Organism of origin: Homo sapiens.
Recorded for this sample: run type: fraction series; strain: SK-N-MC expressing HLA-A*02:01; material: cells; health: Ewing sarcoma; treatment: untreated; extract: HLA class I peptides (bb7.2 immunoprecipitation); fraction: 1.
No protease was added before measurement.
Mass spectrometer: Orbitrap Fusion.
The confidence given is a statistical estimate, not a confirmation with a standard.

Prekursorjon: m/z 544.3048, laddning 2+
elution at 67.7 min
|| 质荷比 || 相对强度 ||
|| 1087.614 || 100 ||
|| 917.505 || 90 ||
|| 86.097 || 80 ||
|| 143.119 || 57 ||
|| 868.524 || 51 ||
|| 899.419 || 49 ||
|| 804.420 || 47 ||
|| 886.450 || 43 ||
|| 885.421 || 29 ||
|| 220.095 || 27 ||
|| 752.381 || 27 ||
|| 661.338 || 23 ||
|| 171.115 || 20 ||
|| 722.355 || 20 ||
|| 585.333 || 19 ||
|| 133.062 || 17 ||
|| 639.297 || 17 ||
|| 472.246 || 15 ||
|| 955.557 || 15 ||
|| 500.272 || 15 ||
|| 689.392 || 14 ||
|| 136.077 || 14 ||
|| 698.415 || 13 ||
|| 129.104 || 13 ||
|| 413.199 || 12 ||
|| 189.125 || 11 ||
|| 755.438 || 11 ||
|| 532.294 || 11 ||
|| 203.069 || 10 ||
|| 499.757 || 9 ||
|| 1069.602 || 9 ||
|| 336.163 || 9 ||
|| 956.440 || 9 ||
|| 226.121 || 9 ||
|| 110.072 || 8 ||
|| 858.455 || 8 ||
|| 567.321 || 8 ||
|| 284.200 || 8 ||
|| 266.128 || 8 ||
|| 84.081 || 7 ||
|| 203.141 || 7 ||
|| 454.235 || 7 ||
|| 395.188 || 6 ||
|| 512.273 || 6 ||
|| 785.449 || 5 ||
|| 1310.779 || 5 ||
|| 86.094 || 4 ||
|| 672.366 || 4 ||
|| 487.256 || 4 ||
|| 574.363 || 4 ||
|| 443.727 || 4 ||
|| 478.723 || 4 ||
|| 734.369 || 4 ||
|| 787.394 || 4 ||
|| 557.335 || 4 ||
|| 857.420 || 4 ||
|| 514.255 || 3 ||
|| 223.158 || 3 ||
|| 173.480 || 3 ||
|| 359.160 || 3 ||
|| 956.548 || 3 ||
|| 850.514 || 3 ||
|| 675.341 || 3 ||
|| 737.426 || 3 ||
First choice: GILDDKLISN
How sure: high
Other contenders: n/a
Molecular formula: C47H82N12O17; Calculated monoisotopic mass: 1086.5921 Da; Mass error: +2.7 ppm; Cleavages seen: 7 of 9; Taxon: Homo sapiens; Precursor neutral mass: 1086.595 Da
Fragment matches: immonium K-NH3 84.081, immonium L/I 86.097, y_1 133.062, a_2 143.119, b_2 171.115, y_2-NH3 203.069, y_2 220.095, b_3 284.200, int. DDK 359.160, int. LDDK 472.246, b_5 514.255, y_5-NH3 557.335, y_5 574.363, y_6-NH3 672.366, y_6 689.392, b_7-H2O 737.426, b_7 755.438, y_7-NH3 787.394, y_7 804.420, b_8-H2O 850.514, b_8 868.524, y_8 917.505, b_9 955.557, p 1087.614